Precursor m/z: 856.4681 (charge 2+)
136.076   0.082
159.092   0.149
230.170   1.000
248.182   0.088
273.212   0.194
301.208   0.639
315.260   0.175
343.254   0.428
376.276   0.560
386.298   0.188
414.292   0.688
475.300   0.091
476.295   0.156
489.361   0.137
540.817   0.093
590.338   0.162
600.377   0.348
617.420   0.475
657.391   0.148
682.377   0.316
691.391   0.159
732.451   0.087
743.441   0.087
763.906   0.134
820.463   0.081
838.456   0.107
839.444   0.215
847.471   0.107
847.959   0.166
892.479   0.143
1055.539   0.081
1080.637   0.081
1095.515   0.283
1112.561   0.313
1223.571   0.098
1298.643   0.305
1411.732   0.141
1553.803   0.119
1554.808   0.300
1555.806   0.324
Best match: [TMT6plex]-AIWGYC[Carbamidomethyl]DQLK[TMT6plex] (prob. 99%)
Modifications: a TMT 6/10/11-plex tag on the N-terminus, carbamidomethylation on C6 and a TMT 6/10/11-plex tag on K10; Elemental formula: C73[13C]8H124N16[15N]2O20S; Precursor error: +2.8 ppm; Share of listed intensity explained: 68%; Bond coverage: 9 of 9; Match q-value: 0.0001; Species: Rattus norvegicus; Residues the ladder does not order: none
Identified fragments: 136.076 immonium Y, 159.092 immonium W, 230.170 intact tag, 273.212 a1, 301.208 b1, 376.276 y1, 386.298 a2, 414.292 b2, 489.361 y2, 600.377 b3, 617.420 y3, 657.391 b4, 732.451 y4, 820.463 b5, 847.471 precursor-H2O²⁺, 847.959 precursor-NH3²⁺, 892.479 y5, 1055.539 y6, 1095.515 b7, 1112.561 y7, 1223.571 b8, 1298.643 y8, 1411.732 y9

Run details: The analysed material came from Rattus norvegicus. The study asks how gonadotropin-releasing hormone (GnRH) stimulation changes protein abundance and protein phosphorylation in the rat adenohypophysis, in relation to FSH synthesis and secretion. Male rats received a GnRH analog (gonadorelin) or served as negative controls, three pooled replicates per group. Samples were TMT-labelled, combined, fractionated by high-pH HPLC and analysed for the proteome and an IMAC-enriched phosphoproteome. The sample: material: adenohypophysis; multiplexed conditions: negative control and GnRH (gonadorelin) treated. Proteolysis was carried out with trypsin. MS instrument: Q Exactive HF | fragmentation: HCD.